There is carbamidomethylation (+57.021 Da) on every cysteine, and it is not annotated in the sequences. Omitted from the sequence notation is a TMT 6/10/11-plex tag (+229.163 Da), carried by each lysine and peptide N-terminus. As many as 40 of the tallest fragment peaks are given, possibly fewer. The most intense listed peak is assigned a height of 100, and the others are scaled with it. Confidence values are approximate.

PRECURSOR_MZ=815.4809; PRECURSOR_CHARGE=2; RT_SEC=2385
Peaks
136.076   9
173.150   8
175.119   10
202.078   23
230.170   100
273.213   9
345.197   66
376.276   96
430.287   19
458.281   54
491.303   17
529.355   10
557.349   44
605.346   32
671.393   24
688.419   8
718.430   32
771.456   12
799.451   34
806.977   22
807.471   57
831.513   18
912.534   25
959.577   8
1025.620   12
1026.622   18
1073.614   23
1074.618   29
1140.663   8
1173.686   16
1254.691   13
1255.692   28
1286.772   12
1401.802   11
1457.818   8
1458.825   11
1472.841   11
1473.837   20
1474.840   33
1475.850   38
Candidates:
1. DLVNQLLNDK (confidence 99%)
Theoretical neutral mass: 1628.9503 Da
Precursor mass error: -1.9 ppm
Explained intensity: 67%
Bond coverage: 9 of 9
Annotation:
y1: 376.276
y2: 491.303
y3: 605.346
y4: 718.430
y5: 831.513
y6: 959.577
y7: 1073.614
b1: 345.197
b2: 458.281
b3: 557.349
b4: 671.393
b5: 799.451
b6: 912.534
b7: 1025.620
b9: 1254.691
a2: 430.287
a3: 529.355
a5: 771.456
precursor-17^2: 806.977
whole tag: 230.170
y7+i: 1074.618

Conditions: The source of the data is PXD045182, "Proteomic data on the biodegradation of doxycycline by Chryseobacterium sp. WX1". Source species: Chryseobacterium sp. P567. Sample conditions: strain: WX1; material: cells; time: 24 h; medium: doxycycline degradation medium. Proteolytic enzyme: trypsin. Mass spectrometer: Orbitrap Exploris 480. Fragmentation method: HCD.